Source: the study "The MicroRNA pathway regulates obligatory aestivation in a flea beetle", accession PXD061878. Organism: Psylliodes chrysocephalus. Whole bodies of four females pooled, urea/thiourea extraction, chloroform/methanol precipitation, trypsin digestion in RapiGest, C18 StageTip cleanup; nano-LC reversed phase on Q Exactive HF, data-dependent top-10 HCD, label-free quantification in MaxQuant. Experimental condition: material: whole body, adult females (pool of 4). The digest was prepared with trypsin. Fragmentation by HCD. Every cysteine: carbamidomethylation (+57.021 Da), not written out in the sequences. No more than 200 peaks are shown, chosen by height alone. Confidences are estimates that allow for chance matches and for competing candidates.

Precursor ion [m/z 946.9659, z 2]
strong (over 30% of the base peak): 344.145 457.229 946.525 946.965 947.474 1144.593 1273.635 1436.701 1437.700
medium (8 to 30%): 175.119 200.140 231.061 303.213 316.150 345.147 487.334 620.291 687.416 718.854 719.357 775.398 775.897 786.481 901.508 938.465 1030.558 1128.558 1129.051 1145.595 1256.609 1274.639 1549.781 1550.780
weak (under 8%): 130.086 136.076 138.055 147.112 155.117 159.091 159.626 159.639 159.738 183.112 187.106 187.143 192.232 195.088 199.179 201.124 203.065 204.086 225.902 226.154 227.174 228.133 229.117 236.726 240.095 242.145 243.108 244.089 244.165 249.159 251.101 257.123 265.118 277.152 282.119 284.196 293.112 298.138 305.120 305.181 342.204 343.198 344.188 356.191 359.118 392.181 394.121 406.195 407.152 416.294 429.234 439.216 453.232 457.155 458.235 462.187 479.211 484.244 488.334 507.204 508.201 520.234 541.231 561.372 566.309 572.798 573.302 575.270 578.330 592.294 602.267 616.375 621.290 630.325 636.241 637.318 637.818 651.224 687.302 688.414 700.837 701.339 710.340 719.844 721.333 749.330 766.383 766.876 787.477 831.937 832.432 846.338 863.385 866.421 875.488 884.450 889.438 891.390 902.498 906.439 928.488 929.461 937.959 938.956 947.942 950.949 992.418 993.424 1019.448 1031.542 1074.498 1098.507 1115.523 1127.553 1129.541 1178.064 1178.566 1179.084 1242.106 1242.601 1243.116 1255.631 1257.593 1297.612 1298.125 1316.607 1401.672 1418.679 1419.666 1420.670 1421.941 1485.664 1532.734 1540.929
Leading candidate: DDILYENEDVAEALKR
Certainty: 99%
Chemical formula: C81H129N21O31; Calculated mass: 1891.9163 Da; Explained intensity: 75%; Backbone bonds with an ion: 14 of 15; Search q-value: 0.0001; Source protein: Cytochrome b-c1 complex subunit 7 (PSYICH_LOCUS14193, A0A9P0GG24); Residues: 33-48; Species: Psylliodes chrysocephalus; Observed mass: 1891.917 Da; Order not shown by the fragments: none
Fragment ions:
136.076 immonium Y
175.119 y1
199.179 IL-28 internal
201.124 DI-28 internal
203.065 a2
227.174 IL internal
229.117 DI internal
231.061 b2
249.159 LY-28 internal
265.118 YE-28 internal
277.152 LY internal
293.112 YE internal
303.213 y2
316.150 a3
342.204 DIL internal
344.145 b3
345.147 b3 13C
359.118 NED internal
406.195 LYE internal
407.152 YEN internal
416.294 y3
429.234 a4
439.216 b4-18
457.229 b4
458.235 b4 13C
487.334 y4
488.334 y4 13C
572.798 y10(2+)
573.302 y10(2+) 13C
592.294 a5
616.375 y5
620.291 b5
621.290 b5 13C
637.318 y11(2+)
637.818 y11(2+) 13C
687.416 y6
688.414 y6 13C
710.340 y12-17(2+)
718.854 y12(2+)
719.357 y12(2+) 13C
749.330 b6
766.383 y13-18(2+)
775.398 y13(2+)
775.897 y13(2+) 13C
786.481 y7
787.477 y7 13C
831.937 y14(2+)
832.432 y14(2+) 13C
863.385 b7
901.508 y8
937.959 precursor-18(2+)
946.965 precursor(2+)
947.474 precursor(2+) 13C
992.418 b8
1030.558 y9
1144.593 y10
1145.595 y10 13C
1255.631 y11-18
1256.609 y11-17
1273.635 y11
1274.639 y11 13C
1418.679 y12-18
1419.666 y12-17
1420.670 y12-17 13C
1436.701 y12
1437.700 y12 13C
1549.781 y13
1550.780 y13 13C